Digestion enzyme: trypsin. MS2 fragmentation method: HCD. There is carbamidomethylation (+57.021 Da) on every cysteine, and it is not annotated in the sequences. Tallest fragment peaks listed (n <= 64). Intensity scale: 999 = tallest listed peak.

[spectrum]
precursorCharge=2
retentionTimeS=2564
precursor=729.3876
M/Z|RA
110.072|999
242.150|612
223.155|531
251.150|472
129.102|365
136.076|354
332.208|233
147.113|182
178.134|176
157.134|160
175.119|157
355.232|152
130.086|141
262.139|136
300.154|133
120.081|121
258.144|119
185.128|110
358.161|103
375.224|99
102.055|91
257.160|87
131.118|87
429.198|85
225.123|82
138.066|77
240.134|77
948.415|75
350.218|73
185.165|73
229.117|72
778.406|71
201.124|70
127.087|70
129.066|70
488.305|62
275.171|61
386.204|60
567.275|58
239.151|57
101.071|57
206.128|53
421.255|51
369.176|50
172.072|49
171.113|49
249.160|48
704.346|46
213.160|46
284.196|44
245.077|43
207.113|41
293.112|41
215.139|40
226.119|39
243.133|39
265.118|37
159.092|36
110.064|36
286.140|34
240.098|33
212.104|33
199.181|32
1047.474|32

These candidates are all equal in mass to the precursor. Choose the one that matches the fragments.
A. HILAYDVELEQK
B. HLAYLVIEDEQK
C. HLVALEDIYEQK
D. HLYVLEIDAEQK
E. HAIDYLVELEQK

HLVALEDIYEQK, option C.

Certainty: very high, 99%
Peak labels: imm(Q) (101.071), imm(E) (102.055), imm(H) (110.072), y1-H2O (129.102), y1-NH3 (130.086), imm(Y) (136.076), y1 (147.113), int(AL-CO) (157.134), int(VA) (171.113), int(AL) (185.128), int(LV-CO) (185.165), int(DI-CO) (201.124), int(LV) (213.160), int(LE-CO) (215.139), a2 (223.155), int(LE-H2O) (225.123), int(DI) (229.117), int(LE) (243.133), int(ED) (245.077), b2 (251.150), y2-H2O (257.160), y2-NH3 (258.144), int(YE-CO) (265.118), y2 (275.171), int(LVA) (284.196), int(YE) (293.112), b3-H2O (332.208), b3 (350.218), int(LED) (358.161), y3-H2O (386.204), b4 (421.255), int(ALED) (429.198), y4 (567.275), b7 (778.406)